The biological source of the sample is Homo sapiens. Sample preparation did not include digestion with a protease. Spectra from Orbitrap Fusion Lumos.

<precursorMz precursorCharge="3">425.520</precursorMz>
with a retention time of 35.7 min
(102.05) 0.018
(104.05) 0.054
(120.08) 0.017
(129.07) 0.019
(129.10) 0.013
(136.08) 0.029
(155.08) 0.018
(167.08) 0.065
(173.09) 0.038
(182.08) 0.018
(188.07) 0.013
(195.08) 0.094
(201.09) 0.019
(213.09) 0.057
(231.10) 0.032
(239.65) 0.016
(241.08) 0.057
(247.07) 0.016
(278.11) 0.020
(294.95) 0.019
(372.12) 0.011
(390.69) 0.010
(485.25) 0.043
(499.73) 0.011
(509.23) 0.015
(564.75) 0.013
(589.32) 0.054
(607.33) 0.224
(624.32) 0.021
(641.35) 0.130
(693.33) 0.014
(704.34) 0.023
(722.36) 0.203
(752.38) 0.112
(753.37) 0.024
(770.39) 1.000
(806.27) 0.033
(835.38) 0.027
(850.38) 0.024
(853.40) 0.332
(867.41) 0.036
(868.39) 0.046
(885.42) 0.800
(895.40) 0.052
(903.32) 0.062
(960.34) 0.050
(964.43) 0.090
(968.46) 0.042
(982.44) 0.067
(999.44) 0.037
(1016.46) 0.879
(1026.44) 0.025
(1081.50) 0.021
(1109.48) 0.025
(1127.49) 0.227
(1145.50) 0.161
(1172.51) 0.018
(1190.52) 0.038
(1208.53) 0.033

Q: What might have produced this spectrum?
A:
  EEMDERFRY (confidence 0.99)

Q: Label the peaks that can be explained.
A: 770.39 [y5] | 1016.46 [y7] | 885.42 [y6] | 1127.49 [y8-18] | 1145.50 [y8] | 641.35 [y4] | 752.38 [y5-18] | 241.08 [b2-18] | 104.05 [imm. M] | 589.32 [internal ERFR] | 868.39 [y6-17] | 485.25 [y3] | 867.41 [y6-18] | 231.10 [a2] | 136.08 [imm. Y] | 753.37 [y5-17] | 624.32 [y4-17] | 102.05 [a1] | 182.08 [y1] | 120.08 [imm. F] | 247.07 [internal MD] | 499.73 [y7-18^2+] | 372.12 [b3-18]

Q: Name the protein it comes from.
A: Centrosome and spindle pole-associated protein 1 (CSPP1, Q1MSJ5), residues 328 to 336.

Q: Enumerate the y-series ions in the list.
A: y1, y3, y4, y5, y6, y7 and y8.

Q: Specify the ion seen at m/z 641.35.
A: You are looking at y4 at m/z 641.35, which corresponds to the last 4 residues (RFRY), charge 1+.

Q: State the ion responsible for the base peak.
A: The ion y5 accounts for m/z 770.39: the last 5 residues (ERFRY), charge 1+.